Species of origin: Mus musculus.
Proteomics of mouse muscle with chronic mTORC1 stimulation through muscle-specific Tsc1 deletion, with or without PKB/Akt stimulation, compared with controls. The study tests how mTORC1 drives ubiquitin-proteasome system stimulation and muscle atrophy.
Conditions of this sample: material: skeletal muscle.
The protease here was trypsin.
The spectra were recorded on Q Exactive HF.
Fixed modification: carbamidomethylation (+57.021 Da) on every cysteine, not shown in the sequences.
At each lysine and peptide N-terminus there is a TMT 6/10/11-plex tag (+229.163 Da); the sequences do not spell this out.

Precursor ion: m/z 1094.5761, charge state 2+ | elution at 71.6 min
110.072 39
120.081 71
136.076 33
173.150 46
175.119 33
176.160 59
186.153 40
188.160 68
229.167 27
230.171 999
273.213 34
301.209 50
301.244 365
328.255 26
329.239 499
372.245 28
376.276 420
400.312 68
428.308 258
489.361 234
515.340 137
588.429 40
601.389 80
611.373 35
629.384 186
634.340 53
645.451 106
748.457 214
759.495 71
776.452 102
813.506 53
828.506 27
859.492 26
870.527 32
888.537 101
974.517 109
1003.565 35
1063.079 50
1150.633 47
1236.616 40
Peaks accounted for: {"immonium F": 120.081, "whole tag": 230.171, "a1": 301.244, "b1": 329.239, "y1": 376.276, "a2": 400.312, "b2": 428.308, "y2": 489.361, "b3": 515.340, "y3": 588.429, "a4": 601.389, "b4-H2O": 611.373, "b4": 629.384, "y4": 645.451, "a5": 748.457, "y5": 759.495, "b5": 776.452, "b6-CH4SO": 859.492, "y6-H2O": 870.527, "y6": 888.537, "b7-CH4SO": 974.517, "y7": 1003.565, "y8": 1150.633, "b9-CH4SO": 1236.616}
Peptide candidates:
1) VVSNFM[+15.9949]DFDENGVLK: 99%
Molecular formula: C92[13C]8H156N20[15N]2O30S | Precursor mass error: +4.1 ppm | Explained intensity: 87% | Protein: Cytosolic 5'-nucleotidase 3A (Nt5c3a, Q9D020) | Location: 221-235 | Protein's organism: Mus musculus | Residues whose order the peaks leave open: M6-D7